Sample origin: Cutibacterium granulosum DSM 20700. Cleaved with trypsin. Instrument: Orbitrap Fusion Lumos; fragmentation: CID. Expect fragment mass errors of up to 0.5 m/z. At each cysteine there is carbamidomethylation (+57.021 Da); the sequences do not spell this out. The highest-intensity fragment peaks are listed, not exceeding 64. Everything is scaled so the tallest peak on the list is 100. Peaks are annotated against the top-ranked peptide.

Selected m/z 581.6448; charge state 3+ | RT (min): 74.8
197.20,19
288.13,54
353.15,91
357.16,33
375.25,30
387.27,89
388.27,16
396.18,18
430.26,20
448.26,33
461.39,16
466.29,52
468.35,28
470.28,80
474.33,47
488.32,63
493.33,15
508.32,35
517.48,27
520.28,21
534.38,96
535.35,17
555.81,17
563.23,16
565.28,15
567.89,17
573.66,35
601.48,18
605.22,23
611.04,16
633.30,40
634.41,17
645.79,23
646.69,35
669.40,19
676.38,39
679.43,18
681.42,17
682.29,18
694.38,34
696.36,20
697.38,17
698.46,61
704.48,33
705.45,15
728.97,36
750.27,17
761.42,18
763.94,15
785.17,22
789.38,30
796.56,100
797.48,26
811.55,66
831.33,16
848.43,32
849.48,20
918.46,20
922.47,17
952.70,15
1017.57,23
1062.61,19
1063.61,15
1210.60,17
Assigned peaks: y2 (288.13), y3 (387.27), y4 (534.38), y5 (681.42), y6 (796.56), y7^2 (448.26), y8 (952.70), y9^2 (520.28), y10^2 (555.81), b6 (633.30), b7 (704.48), b8^2 (396.18), b9 (848.43), b10^2 (474.33), b11 (1062.61), b15^2 (785.17), y3 M+1 (388.27), y4 M+1 (535.35), b6 M+1 (634.41), y6 M+1 (797.48), b9 M+1 (849.48), b11 M+1 (1063.61)
Hits:
  FADTVVASGVDFFVIR: 99%
Calculated mass: 1741.9039 Da
Share of listed intensity explained: 38%
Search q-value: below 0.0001
Measured neutral mass: 1741.913 Da
Stretches of unproven order: F1-V6